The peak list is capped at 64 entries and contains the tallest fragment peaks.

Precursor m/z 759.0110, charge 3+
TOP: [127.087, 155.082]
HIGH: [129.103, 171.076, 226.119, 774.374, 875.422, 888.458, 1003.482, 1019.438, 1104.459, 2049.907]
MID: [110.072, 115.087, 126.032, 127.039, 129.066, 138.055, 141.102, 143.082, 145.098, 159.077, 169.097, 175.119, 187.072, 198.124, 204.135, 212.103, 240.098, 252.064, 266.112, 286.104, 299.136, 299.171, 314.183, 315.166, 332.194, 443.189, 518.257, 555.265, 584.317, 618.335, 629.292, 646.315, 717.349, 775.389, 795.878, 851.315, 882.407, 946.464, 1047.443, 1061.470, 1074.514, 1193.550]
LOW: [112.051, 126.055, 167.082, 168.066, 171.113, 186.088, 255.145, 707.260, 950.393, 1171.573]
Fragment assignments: y2 204.14; y3 332.19; y5 518.26; y6 646.32; y7 717.35; y8 774.37; y9 875.42; y10 946.46; y11 1003.48; y12 1074.51; y13 1171.57; y23 2049.91; b2 155.08; b3 226.12; b8 707.26; b10 851.32; b12 1047.44; b13 1104.46; y1-H2O 129.10; y3-H2O 314.18; y3-NH3 315.17; y6-NH3 629.29; a2 127.09; a3 198.12; a12 1019.44; int(AG) 129.07; int(PA-CO) 141.10; int(TG) 159.08; int(PA) 169.10; int(QG) 186.09; int(GE) 187.07; int(QGEQ) 443.19
Rank 1: GPAGETGDSGPVGPAGATGAQGEQGK with a sodium ion in place of a proton (+21.982 Da); the site is not settled
Confidence: highly likely, 90%
Other possibilities: n/a

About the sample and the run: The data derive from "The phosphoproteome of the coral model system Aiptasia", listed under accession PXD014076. The sample analysed here came from Exaiptasia diaphana. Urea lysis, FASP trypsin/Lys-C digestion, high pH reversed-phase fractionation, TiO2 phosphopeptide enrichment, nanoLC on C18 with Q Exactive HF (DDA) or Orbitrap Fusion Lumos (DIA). Experimental condition: material: whole anemones; extract: TiO2 phosphopeptide enrichment after high pH fractionation. The protein sample was treated with trypsin for digestion. These are deconvoluted peaks, so an ion of higher charge, the precursor included, can appear at its 1+ m/z.